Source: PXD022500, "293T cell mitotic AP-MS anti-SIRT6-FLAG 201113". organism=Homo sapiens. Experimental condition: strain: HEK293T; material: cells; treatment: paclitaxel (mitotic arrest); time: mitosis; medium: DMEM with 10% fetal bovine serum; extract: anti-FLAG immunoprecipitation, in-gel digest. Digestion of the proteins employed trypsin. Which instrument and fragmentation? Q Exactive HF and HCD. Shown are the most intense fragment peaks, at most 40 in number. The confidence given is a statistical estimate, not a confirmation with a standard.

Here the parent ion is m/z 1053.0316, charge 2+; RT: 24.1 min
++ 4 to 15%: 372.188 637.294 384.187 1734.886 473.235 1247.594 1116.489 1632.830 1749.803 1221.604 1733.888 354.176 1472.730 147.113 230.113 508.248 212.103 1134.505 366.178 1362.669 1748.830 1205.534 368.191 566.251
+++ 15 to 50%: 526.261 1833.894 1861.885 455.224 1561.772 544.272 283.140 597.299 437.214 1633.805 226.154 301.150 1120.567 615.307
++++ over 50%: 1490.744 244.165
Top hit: AASAATAAPTATPAAQESGTIPK with a sodium ion in place of a proton (+21.982 Da); the site is not settled [fairly high, 90%]
Organism: Homo sapiens
Peak assignments: 1490.744 y15 | 244.165 y2 | 526.261 b7-H2O | 1833.894 a21 | 1861.885 b21 | 455.224 b6-H2O | 1561.772 y16 | 544.272 b7 | 283.140 b4-H2O | 597.299 b8-H2O | 226.154 y2-H2O | 301.150 b4 | 1120.567 y11 | 615.307 b8 | 372.188 b5 | 473.235 b6 | 1632.830 y17 | 1221.604 y12 | 354.176 b5-H2O | 1472.730 y15-H2O | 147.113 y1 | 230.113 b3 | 212.103 b3-H2O | 368.191 int. PAAQ